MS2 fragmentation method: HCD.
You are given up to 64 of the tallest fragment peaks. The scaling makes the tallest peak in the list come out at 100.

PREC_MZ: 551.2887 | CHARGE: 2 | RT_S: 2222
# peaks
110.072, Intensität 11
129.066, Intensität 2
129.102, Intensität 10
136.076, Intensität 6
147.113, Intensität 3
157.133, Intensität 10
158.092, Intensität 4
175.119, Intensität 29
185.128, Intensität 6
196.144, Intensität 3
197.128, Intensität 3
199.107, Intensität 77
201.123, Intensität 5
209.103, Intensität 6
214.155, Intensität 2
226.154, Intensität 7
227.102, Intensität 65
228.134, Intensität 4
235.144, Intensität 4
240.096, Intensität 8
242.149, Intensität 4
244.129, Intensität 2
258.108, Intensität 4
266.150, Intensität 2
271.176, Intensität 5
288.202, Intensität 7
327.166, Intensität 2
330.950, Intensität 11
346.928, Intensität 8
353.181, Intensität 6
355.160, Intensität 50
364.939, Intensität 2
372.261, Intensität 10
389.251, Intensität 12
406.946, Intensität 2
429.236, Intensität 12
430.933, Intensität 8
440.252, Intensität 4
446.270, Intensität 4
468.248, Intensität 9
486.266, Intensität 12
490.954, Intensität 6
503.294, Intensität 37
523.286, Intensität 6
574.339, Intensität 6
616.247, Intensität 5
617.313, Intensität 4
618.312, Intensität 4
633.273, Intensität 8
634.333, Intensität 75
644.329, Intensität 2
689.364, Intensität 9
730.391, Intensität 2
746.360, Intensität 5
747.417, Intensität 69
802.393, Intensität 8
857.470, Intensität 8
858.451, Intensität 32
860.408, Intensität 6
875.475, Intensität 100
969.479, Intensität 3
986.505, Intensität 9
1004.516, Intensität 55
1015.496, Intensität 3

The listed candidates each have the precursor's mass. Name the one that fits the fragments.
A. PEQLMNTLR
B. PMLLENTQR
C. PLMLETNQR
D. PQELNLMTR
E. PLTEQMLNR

Best fit: A
Totals of matched b and y ions: 11 for A, 2 for B, 2 for C, 6 for D and 2 for E.

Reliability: firm
Assignments:
158.09 → y(1)-NH3
175.12 → y(1)
199.11 → a(2)
214.16 → internal QL-CO
227.10 → b(2)
240.10 → internal EQ-H2O
242.15 → internal QL
258.11 → internal EQ
271.18 → y(2)-NH3
288.20 → y(2)
327.17 → a(3)
355.16 → b(3)
389.25 → y(3)
429.24 → y(7)-H2O²⁺
440.25 → a(4)
468.25 → b(4)
486.27 → y(4)-NH3
503.29 → y(4)
634.33 → y(5)
730.39 → y(6)-NH3
747.42 → y(6)
857.47 → y(7)-H2O
858.45 → y(7)-NH3
875.48 → y(7)
986.51 → y(8)-H2O
1004.52 → y(8)